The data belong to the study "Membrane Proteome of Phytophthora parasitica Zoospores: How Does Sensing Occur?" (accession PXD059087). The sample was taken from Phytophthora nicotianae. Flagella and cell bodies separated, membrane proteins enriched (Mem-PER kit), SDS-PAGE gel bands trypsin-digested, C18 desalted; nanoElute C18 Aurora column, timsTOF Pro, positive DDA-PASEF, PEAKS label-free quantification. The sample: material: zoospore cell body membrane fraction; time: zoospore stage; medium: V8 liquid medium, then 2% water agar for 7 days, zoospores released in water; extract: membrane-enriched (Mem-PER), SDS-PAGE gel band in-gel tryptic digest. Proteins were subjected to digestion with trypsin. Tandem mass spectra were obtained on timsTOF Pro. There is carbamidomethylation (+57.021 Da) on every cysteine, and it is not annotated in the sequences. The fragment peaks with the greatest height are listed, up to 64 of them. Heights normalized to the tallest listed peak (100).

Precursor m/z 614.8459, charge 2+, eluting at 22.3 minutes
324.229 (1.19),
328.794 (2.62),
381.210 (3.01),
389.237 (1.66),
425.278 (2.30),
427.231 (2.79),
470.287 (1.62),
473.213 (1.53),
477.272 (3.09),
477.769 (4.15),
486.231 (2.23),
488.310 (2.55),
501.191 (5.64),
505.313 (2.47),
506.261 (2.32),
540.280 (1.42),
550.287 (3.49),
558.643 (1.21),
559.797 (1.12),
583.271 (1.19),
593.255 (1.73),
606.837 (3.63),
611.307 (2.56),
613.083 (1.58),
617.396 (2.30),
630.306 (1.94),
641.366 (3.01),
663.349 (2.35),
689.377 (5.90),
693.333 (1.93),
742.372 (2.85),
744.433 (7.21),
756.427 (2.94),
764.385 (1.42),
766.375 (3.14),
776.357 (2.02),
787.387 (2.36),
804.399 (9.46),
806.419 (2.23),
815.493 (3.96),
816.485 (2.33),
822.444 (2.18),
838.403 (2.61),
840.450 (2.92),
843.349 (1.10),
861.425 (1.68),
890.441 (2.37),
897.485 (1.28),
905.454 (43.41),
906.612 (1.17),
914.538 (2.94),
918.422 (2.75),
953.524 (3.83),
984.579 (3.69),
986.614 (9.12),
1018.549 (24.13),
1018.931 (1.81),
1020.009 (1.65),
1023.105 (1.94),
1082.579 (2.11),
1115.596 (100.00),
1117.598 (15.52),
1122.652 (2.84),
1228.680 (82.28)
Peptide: IPLTDNSVIEK
Estimated confidence: 99%
Competing matches: n/a
PTMs: none | Elemental formula: C54H93N13O19 | Theoretical neutral mass: 1227.6711 Da | Mass error: +5.0 ppm | Matched intensity: 67% | Precursor neutral mass: 1227.677 Da
Identified fragments: {"389.237": "y3", "488.310": "y4", "689.377": "y6", "804.399": "y7", "905.454": "y8", "1018.549": "y9", "1115.596": "y10", "324.229": "b3", "425.278": "b4", "840.450": "b8", "953.524": "b9", "1082.579": "b10", "787.387": "y7-NH3", "822.444": "b8-H2O", "1228.680": "parent"}